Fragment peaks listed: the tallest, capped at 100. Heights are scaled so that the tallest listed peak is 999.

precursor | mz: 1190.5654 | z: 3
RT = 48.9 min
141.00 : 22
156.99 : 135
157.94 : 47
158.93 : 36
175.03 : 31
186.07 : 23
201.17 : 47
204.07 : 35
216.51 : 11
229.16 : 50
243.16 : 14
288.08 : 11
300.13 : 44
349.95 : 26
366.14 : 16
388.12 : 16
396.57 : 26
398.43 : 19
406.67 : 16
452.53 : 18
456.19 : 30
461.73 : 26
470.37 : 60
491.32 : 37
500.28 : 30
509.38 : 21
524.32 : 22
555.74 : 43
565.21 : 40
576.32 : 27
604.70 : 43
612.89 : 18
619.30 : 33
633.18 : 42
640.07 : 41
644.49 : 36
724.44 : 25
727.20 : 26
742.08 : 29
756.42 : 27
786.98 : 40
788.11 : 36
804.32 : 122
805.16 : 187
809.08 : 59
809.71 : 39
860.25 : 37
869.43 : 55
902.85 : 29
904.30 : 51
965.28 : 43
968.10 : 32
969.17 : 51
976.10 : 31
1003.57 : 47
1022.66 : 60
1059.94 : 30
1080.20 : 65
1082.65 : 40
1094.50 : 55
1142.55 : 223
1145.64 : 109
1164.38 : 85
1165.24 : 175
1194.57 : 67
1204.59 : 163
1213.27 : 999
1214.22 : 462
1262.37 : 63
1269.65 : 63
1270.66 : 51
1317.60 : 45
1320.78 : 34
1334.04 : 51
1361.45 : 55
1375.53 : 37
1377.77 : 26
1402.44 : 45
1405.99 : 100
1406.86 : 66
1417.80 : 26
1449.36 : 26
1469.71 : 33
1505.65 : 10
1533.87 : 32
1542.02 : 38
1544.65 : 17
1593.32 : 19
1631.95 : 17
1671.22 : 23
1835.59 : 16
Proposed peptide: DLASTGSQGSQLPPPQAQAQPSGTGGSVSGPDRYDR (99%)
Molecular formula: C147H233N47O57 | Theoretical neutral mass: 3568.6778 Da | Precursor error: -1.0 ppm | Explained intensity: 36% | Backbone bonds with an ion: 13 of 35 | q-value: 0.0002 | Protein's organism: Mus musculus | Measured neutral mass: 3568.674 Da | Residues whose order the peaks leave open: D1-L2, S4-T5, G6-S7, G9-S10, P14-A17, Q18-G26, S27-P31, D32-D35
Fragment assignments:
y1+ 175.03
y5+ 724.44
y10++ 576.32
y19++ 968.10
y23++ 1164.38
y24++ 1213.27
y25++ 1269.65
y28++ 1405.99
y29++ 1469.71
y31++ 1542.02
y34++ 1671.22
b2+ 229.16
b3+ 300.13
b10+ 904.30
b12+ 1145.64
y1-H2O+ 156.99
a2+ 201.17
y6-NH3+ or y16++ 804.32

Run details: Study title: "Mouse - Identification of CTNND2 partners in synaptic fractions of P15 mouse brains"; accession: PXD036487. Material from Mus musculus was analysed. Conditions of this sample: strain: Swiss; material: brain synaptic membrane fraction; time: postnatal day 15. Digestion protease: trypsin. Instrument: Orbitrap Fusion; fragmentation: HCD. Fragment masses are of low resolution, good to about 0.5 m/z.